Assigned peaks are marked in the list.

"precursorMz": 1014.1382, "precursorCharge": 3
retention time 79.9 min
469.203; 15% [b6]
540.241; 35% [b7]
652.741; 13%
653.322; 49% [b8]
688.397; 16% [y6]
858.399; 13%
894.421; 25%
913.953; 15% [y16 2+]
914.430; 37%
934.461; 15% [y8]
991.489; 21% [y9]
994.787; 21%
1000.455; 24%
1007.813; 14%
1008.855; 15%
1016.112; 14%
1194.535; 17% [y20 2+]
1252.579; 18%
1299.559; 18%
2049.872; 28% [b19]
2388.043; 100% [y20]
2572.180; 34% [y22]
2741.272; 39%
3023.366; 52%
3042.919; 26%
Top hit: GGGEPAAIYFDNSQTGWYLGMDKDGQLK with a sodium ion in place of a proton (+21.982 Da); the site is not settled
How sure: low

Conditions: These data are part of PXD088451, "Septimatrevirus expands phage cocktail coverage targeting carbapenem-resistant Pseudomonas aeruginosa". Proteins were subjected to digestion with trypsin. Instrument = timsTOF HT.